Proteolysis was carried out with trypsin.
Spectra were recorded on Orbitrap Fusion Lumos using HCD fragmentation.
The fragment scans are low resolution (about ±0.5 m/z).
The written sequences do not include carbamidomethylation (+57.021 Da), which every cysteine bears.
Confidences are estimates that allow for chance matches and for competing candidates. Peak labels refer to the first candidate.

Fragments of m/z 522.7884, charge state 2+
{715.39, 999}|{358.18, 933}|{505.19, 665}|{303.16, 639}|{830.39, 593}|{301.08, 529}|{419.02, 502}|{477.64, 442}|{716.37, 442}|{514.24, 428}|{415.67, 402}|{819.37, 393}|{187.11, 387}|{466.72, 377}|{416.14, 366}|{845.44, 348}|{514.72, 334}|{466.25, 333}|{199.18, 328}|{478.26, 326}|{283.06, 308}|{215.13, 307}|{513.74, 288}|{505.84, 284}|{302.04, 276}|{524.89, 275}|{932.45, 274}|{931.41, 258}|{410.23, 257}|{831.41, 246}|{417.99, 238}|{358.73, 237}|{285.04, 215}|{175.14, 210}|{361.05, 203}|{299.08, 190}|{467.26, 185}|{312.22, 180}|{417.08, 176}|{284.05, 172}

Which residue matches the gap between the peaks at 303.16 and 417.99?
It works out to 114.83, which fits aspartate (D) (residue mass 115.03).

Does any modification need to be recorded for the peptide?
None to report.

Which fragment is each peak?
y1 175.14; y2 303.16; y3 417.99; y6 715.39; y6++ 358.18; y7 830.39; y7++ 415.67; y8 931.41; y8++ 466.25; b2 215.13; y2-H2O 285.04; b3-H2O 312.22; a2 187.11; parent-H2O++ 513.74; y6 isotope 716.37; y7 isotope 831.41

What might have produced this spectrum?
ITDPTVDKR
Confidence in the match: 0.99

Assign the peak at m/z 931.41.
At m/z 931.41: y8, corresponding to the last 8 residues (TDPTVDKR), charge 1+.

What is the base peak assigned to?
The ion y6 accounts for m/z 715.39: the last 6 residues (PTVDKR), charge 1+.